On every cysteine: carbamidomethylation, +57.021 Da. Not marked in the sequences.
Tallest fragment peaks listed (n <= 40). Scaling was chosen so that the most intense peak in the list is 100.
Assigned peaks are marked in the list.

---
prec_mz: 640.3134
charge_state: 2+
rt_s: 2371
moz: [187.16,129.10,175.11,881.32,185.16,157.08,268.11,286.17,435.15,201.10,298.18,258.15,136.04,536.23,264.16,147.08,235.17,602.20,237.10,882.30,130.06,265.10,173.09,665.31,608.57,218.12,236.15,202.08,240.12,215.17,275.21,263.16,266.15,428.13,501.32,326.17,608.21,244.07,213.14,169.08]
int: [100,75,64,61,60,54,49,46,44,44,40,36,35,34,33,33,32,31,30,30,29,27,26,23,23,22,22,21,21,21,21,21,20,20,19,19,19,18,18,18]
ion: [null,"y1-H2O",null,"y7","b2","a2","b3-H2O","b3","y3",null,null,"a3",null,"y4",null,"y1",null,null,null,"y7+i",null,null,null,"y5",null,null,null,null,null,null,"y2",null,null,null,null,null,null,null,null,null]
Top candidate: LATLSEETCQK 0.99
Modifications: only the fixed ones
Chemical formula: C52H90N14O21S
Calculated monoisotopic mass: 1278.6126 Da
Mass error: -0.3 ppm
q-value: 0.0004
Taxon: Escherichia coli
Order not fixed by the main ion series: L1-A2, S5-E6

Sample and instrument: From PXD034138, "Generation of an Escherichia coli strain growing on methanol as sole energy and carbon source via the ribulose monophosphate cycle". Source organism: Escherichia coli. Conditions of this sample: material: cells. Enzyme: trypsin. Tandem mass spectra were obtained on Orbitrap Fusion Lumos. Fragment m/z values are accurate only to about 0.5.